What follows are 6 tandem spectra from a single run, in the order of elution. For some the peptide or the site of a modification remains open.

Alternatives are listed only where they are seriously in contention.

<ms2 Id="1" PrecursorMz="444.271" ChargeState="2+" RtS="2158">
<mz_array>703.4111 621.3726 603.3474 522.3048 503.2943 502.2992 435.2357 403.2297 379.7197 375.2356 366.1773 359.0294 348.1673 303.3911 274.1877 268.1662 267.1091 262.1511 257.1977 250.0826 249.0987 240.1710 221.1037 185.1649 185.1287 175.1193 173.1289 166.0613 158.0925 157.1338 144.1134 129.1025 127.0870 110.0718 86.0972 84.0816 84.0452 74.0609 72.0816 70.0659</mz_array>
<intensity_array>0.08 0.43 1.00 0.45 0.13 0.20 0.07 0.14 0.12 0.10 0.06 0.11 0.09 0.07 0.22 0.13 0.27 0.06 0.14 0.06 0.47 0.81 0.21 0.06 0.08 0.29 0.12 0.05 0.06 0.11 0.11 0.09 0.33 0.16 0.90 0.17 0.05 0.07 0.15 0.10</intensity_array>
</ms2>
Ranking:
#1 LATVSQLR (prob. 0.30)
Peaks accounted for:
- 72.0816: Imm-V
- 74.0609: Imm-T
- 84.0452: Imm-Q-NH3
- 86.0972: Imm-L/I
- 157.1338: a2
- 158.0925: y1-NH3
- 175.1193: y1
- 185.1287: b2
- 268.1662: b3-H2O
- 503.2943: y4
- 703.4111: y6

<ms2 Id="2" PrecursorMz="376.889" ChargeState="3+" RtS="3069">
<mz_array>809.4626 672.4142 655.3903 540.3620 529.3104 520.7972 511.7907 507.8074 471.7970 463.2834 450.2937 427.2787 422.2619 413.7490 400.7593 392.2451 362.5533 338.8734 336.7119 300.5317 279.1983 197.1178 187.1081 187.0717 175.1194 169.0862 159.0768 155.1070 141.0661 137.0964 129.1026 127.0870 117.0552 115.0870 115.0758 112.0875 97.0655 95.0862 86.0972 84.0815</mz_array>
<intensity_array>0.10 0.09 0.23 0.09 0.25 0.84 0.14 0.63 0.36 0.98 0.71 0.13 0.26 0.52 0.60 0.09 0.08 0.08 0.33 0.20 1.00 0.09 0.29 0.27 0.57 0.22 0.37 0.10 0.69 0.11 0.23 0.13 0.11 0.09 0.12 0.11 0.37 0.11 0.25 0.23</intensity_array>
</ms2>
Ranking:
#1 ADVK(carb)DILRR (prob. 0.85)
Peaks accounted for:
- 86.0972: Imm-L/I
- 112.0875: Imm-R-NH3
- 159.0768: a2
- 175.1194: y1
- 187.0717: b2
- 279.1983: y4^2
- 336.7119: y5^2
- 413.7490: y6-NH3^2
- 422.2619: y6^2
- 427.2787: y3-NH3
- 463.2834: y7-NH3^2
- 471.7970: y7^2
- 520.7972: y8-NH3^2
- 529.3104: y8^2
- 540.3620: y4-NH3
- 655.3903: y5-NH3
- 672.4142: y5

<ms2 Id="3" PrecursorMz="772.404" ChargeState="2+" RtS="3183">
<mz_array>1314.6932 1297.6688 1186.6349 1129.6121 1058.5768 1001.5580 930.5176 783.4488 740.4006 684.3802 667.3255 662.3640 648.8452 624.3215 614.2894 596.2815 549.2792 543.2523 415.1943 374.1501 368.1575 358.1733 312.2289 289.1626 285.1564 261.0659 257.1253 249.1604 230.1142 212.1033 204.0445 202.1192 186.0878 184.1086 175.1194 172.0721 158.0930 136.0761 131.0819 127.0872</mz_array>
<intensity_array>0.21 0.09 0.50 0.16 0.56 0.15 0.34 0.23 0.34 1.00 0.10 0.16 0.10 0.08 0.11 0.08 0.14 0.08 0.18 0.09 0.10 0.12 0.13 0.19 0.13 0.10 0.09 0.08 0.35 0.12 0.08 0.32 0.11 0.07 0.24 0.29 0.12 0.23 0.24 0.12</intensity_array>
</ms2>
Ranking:
#1 (cam)-TAQGAGAFVPQAVGGR (prob. 0.70)
Peaks accounted for:
- 131.0819: a1
- 158.0930: y1-NH3
- 175.1194: y1
- 186.0878: int QG
- 202.1192: a2
- 212.1033: b2-H2O
- 230.1142: b2
- 257.1253: int AQG
- 285.1564: int AVGG
- 289.1626: y3
- 358.1733: b3
- 415.1943: b4
- 543.2523: b6
- 596.2815: b7-H2O
- 614.2894: b7
- 684.3802: y7
- 783.4488: y8
- 930.5176: y9
- 1001.5580: y10
- 1058.5768: y11
- 1129.6121: y12
- 1186.6349: y13
- 1297.6688: y14-NH3
- 1314.6932: y14

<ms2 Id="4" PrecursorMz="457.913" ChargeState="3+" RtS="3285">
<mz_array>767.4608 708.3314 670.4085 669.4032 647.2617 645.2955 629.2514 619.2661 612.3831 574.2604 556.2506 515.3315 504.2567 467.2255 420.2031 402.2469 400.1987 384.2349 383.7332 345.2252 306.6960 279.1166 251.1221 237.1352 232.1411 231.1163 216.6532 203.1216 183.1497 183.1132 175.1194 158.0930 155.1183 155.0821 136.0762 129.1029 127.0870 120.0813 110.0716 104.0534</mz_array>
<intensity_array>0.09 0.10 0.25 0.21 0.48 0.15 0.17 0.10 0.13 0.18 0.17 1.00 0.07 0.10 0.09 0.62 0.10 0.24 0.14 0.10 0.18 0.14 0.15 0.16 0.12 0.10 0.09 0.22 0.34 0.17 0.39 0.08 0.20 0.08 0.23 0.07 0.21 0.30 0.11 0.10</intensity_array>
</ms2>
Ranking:
#1 VHYSC(cam)PIIGGIR (prob. 0.98)
Peaks accounted for:
- 110.0716: Imm-H
- 136.0762: Imm-Y
- 158.0930: y1-NH3
- 175.1194: y1
- 237.1352: b2
- 345.2252: y3
- 384.2349: y4-H2O
- 400.1987: b3
- 402.2469: y4
- 515.3315: y5
- 619.2661: a5
- 629.2514: b5-H2O
- 647.2617: b5

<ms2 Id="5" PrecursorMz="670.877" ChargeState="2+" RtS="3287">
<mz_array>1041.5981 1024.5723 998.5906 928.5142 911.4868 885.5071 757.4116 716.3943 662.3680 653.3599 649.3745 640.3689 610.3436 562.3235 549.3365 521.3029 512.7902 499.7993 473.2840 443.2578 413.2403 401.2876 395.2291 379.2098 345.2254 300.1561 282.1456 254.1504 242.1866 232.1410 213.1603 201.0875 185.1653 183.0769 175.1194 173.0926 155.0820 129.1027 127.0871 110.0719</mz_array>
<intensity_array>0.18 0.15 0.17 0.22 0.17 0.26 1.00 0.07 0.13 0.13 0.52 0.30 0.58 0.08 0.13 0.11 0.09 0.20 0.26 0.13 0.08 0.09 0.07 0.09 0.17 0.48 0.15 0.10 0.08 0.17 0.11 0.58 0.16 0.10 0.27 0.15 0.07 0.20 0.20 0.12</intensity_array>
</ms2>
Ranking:
#1 EAVLK(carb)FHQLGR (prob. 0.90)
Peaks accounted for:
- 110.0719: Imm-H
- 173.0926: a2
- 175.1194: y1
- 183.0769: b2-H2O
- 185.1653: int VL-CO
- 201.0875: b2
- 213.1603: int VL
- 232.1410: y2
- 282.1456: b3-H2O
- 300.1561: b3
- 345.2254: y3
- 379.2098: y6^2
- 395.2291: b4-H2O
- 413.2403: b4
- 473.2840: y4
- 512.7902: y8-NH3^2
- 521.3029: y8^2
- 562.3235: y9-NH3^2
- 610.3436: y5
- 662.3680: precursor-NH3^2
- 757.4116: y6
- 911.4868: y7-NH3
- 928.5142: y7
- 1024.5723: y8-NH3
- 1041.5981: y8

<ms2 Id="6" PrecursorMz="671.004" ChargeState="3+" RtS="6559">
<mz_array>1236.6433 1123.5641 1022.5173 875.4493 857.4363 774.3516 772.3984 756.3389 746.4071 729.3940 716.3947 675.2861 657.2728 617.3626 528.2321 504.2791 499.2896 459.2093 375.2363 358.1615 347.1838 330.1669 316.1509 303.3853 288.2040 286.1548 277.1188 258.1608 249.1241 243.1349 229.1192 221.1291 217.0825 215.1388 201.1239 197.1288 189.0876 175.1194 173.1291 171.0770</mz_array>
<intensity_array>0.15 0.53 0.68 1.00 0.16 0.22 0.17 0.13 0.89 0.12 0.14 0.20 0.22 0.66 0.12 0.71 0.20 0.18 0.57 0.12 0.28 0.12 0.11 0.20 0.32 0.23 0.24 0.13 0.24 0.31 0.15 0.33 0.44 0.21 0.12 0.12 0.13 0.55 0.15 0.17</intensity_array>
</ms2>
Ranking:
#1 TDLESEVLTFEELESIR picked at isotope +1 (prob. 0.99)
Peaks accounted for:
- 173.1291: int SI-CO
- 175.1194: y1
- 189.0876: a2
- 197.1288: int LT-H2O
- 201.1239: int SI
- 215.1388: int LT
- 217.0825: b2
- 221.1291: int TF-CO
- 229.1192: int DL
- 243.1349: int LE
- 249.1241: int TF
- 277.1188: int FE
- 288.2040: y2
- 316.1509: int SEV
- 330.1669: b3
- 358.1615: int DLE
- 375.2363: y3
- 459.2093: b4
- 504.2791: y4
- 528.2321: b5-H2O
- 617.3626: y5
- 657.2728: b6-H2O
- 675.2861: b6
- 746.4071: y6
- 756.3389: b7-H2O
- 774.3516: b7
- 857.4363: y7-H2O
- 875.4493: y7
- 1022.5173: y8
- 1123.5641: y9
- 1236.6433: y10

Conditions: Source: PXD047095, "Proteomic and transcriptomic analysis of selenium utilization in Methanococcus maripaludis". Material from Methanococcus maripaludis was analysed. Conditions of this sample: strain: JJ (DSM 2067); genome: CP026606; material: cells; medium: McSe medium. Peptides were produced with trypsin as the protease. The fragmentation method was HCD, and the measurements were made on Q Exactive.